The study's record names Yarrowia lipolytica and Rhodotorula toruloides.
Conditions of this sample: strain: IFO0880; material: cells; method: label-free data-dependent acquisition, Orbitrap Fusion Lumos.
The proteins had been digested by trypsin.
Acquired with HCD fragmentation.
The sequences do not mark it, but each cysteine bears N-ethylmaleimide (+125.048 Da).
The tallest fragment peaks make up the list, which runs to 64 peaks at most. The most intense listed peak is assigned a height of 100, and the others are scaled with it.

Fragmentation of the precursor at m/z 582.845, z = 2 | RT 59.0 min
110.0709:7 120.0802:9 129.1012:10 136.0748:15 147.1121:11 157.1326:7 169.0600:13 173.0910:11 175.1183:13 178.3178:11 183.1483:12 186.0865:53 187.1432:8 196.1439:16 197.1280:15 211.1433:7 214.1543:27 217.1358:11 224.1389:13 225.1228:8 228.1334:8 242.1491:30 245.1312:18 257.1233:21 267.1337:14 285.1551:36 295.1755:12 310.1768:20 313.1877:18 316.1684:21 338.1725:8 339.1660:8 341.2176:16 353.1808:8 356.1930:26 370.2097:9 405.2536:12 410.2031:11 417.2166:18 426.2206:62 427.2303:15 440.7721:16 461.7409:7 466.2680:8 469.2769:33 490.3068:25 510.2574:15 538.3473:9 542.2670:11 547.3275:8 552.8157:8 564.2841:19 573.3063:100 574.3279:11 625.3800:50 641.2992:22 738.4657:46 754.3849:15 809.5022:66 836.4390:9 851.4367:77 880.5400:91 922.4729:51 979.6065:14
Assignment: ANVAAISHIIR (99%)
Molecular formula: C51H89N17O14
Theoretical neutral mass: 1163.6775 Da
Matched intensity: 41%
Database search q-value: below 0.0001
Marked peaks:
175.12  y1
538.35  y4
625.38  y5
738.47  y6
809.50  y7
405.25  y7++
880.54  y8
440.77  y8++
979.61  y9
490.31  y9++
547.33  y10++
186.09  b2
285.16  b3
356.19  b4
427.23  b5
169.06  b2-NH3
339.17  b4-NH3
410.20  b5-NH3
574.33  p-NH3++
242.15  internal-VAA
110.07  imm. H